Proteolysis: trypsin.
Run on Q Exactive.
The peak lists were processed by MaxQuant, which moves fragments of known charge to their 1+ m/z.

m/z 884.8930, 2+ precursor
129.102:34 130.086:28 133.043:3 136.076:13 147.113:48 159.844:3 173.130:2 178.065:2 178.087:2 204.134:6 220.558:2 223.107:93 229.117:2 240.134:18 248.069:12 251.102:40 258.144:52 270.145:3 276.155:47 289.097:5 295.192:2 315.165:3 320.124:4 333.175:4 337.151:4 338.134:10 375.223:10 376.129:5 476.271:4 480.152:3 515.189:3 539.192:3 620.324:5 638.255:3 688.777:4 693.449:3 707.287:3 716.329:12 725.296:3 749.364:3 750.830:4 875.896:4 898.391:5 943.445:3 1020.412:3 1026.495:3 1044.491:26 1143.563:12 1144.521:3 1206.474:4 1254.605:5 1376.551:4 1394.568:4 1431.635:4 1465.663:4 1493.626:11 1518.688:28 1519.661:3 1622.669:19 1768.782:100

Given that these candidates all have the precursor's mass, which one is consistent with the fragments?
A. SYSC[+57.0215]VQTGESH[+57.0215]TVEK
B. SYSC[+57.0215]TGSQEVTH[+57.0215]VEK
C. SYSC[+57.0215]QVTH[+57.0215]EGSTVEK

C.

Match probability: 90%
Labelled peaks:
y1-H2O 129.102
y1-NH3 130.086
imm(C(cam)) 133.043
imm(Y) 136.076
y1 147.113
a2 223.107
internal VE 229.117
internal SC[+57.0215] 248.069
b2 251.102
y2-H2O 258.144
y2 276.155
internal C[+57.0215]Q 289.097
b3-H2O 320.124
b3 338.134
y3 375.223
internal SC[+57.0215]Q 376.129
y4 476.271
b4-H2O 480.152
internal YSC[+57.0215]Q 539.192
y6 620.324
b11-H2O^2 638.255
b12-H2O^2 688.777
b6-H2O 707.287
y12^2 716.329
b6 725.296
y7 749.364
precursor-H2O^2 875.896
y8 943.445
b8 1020.412
y9-H2O 1026.495
y9 1044.491
y10 1143.563
b10 1206.474
y11-NH3 1254.605
b12-H2O 1376.551
b12 1394.568
y12 1431.635
b13 1493.626
y13 1518.688
b14 1622.669
precursor 1768.782